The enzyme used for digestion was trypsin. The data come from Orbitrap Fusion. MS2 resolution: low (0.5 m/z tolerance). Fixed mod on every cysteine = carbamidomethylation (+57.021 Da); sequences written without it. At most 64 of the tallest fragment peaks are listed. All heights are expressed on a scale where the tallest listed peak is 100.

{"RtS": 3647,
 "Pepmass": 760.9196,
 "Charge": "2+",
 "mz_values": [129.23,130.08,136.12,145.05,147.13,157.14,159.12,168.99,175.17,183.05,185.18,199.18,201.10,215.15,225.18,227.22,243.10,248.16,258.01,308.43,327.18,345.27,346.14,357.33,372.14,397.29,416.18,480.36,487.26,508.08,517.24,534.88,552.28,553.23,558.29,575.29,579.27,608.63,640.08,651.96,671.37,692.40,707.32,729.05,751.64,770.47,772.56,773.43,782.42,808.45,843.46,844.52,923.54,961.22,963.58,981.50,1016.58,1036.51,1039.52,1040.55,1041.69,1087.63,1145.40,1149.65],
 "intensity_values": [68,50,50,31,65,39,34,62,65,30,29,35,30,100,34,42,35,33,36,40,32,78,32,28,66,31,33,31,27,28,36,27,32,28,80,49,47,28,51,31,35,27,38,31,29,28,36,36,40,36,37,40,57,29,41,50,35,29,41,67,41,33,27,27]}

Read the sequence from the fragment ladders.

In neutral form, the 2+ precursor at m/z 760.9196 has a mass of 1519.825 Da.

Take water plus a proton (19.018) as the start and read the y series from the C-terminus:
y1 147.13: +128.11 = K/Q
y2 248.16: +101.03 = T
y3 345.27: +97.11 = P
y4 416.18: +70.91 = A
y5 487.26: +71.08 = A
y6 558.29: +71.03 = A
y7 671.37: +113.08 = L/I
y8 808.45: +137.08 = H
y9 923.54: +115.09 = D
y10 1036.51: +112.97 = L/I
y11 1149.65: +113.14 = L/I
From the final y ion to the full peptide (MH+): 371.18 = an unassigned stretch

b ions, from the N-terminus, starting at a proton (1.007):
b2 243.10: +242.09 = maybe E + L/I, or K/Q + N; order not shown
b3 372.14: +129.04 = E
b? 963.58: +591.44 = an unassigned stretch

Sequence with mass gaps: [gap 242.09]ELLDHLAAAPT(K/Q). I and L are not distinguished.

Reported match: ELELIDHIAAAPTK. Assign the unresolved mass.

242.09 = EL (calculated 242.127)
The peptide's calculated mass is 1519.825 Da.

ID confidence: firm
Ions assigned:
147.13: y1 +K
248.16: y2 +T
345.27: y3 +P
416.18: y4 +A
487.26: y5 +A
558.29: y6 +A
671.37: y7 +I
808.45: y8 +H
923.54: y9 +D
1036.51: y10 +I
1149.65: y11 +L
640.08: y12++ +E
243.10: b2 +EL
372.14: b3 +E
963.58: b8
225.18: b2-H2O
1016.58: b9-H2O
1087.63: b10-H2O
215.15: a2